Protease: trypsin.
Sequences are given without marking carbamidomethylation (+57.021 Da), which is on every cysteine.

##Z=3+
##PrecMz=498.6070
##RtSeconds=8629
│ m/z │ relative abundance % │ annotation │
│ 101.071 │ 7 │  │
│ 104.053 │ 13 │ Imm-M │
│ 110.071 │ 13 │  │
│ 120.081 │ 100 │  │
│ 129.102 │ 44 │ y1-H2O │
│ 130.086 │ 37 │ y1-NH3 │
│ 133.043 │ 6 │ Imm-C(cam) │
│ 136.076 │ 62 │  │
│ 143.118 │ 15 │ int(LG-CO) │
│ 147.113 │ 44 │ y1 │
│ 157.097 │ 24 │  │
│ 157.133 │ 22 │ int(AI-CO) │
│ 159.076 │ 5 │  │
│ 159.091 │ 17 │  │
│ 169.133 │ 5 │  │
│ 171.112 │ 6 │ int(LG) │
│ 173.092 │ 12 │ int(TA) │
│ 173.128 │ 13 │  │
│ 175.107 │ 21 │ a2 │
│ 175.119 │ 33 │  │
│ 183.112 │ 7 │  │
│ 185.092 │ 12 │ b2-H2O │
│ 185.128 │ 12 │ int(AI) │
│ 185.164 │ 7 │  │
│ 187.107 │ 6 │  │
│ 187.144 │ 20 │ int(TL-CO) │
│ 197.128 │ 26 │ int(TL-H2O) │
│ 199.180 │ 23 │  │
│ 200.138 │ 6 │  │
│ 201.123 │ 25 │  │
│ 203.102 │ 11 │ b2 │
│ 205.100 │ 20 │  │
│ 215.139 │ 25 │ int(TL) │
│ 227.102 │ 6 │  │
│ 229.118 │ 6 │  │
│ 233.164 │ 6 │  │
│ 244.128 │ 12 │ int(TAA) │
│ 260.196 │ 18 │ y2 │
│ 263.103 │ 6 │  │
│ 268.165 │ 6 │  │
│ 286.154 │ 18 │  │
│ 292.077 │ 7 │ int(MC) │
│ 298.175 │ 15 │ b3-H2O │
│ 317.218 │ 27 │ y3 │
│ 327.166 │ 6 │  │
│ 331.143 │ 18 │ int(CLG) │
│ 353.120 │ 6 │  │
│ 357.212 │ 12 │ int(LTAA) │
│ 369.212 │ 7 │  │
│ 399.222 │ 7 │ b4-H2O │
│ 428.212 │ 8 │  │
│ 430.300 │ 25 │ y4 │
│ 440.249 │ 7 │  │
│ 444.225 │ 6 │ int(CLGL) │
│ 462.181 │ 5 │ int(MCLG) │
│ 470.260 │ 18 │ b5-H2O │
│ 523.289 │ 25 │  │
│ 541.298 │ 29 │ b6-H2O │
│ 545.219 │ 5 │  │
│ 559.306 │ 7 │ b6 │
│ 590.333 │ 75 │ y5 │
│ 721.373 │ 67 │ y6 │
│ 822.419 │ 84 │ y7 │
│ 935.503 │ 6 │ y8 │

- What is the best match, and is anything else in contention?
  TTLTAAITMCLGLK [99%]

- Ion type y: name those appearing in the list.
  y1, y2, y3, y4, y5, y6, y7 and y8.

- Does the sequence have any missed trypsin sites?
  Zero.

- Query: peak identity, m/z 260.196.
  The peak at m/z 260.196 is assigned to y2, which represents the last 2 residues (LK), charge 1+.

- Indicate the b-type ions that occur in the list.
  b2 and b6.